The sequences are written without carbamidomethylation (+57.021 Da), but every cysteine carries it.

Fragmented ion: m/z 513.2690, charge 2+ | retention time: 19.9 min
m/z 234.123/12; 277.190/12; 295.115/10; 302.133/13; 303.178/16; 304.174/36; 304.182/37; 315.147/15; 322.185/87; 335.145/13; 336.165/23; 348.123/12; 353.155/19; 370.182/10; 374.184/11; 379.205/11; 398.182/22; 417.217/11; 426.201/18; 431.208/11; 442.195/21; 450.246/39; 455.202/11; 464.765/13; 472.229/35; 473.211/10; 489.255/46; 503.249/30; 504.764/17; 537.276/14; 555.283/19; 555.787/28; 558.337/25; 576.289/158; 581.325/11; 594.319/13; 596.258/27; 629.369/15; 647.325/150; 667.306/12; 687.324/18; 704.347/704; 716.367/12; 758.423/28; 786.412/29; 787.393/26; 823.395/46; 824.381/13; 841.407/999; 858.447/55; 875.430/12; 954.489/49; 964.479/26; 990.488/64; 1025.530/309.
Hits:
* AIHGASWGAR (high)
Chemical formula: C45H68N16O12; Theoretical neutral mass: 1024.5203 Da; Error: +3.1 ppm; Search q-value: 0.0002; Source protein: Killing protein CdzD (cdzD, A0A0H3J1I9); Protein positions: 40-49; Protein's organism: Caulobacter vibrioides; Measured neutral mass: 1024.523 Da; Termini: one end was not made by the enzyme; Order not fixed by the main ion series: G8-R10
Peaks accounted for:
m/z 234.123/12 ?; 277.190/12 ?; 295.115/10 ?; 302.133/13 ?; 303.178/16 y3; 304.174/36 b3-H2O; 304.182/37 ?; 315.147/15 internal-WGA; 322.185/87 b3; 335.145/13 ?; 336.165/23 ?; 348.123/12 ?; 353.155/19 internal-HGAS; 370.182/10 ?; 374.184/11 ?; 379.205/11 b4; 398.182/22 ?; 417.217/11 ?; 426.201/18 ?; 431.208/11 ?; 442.195/21 ?; 450.246/39 b5; 455.202/11 ?; 464.765/13 ?; 472.229/35 y4-NH3; 473.211/10 ?; 489.255/46 y4; 503.249/30 ?; 504.764/17 ?; 537.276/14 b6; 555.283/19 ?; 555.787/28 ?; 558.337/25 ?; 576.289/158 y5; 581.325/11 ?; 594.319/13 ?; 596.258/27 ?; 629.369/15 ?; 647.325/150 y6; 667.306/12 ?; 687.324/18 y7-NH3; 704.347/704 y7; 716.367/12 ?; 758.423/28 ?; 786.412/29 ?; 787.393/26 ?; 823.395/46 y8-H2O; 824.381/13 y8-NH3; 841.407/999 y8; 858.447/55 ?; 875.430/12 ?; 954.489/49 y9; 964.479/26 ?; 990.488/64 ?; 1025.530/309 parent.

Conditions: Sample source (organism): Caulobacter vibrioides NA1000. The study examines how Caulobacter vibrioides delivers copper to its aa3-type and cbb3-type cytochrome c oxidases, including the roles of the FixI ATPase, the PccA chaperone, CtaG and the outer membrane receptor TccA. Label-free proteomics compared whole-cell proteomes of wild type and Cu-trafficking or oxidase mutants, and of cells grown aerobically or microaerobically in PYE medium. Experimental condition: strain: NA1000; material: whole cells. The proteins underwent trypsin digestion. The mass spectrometer used for acquisition was timsTOF Pro.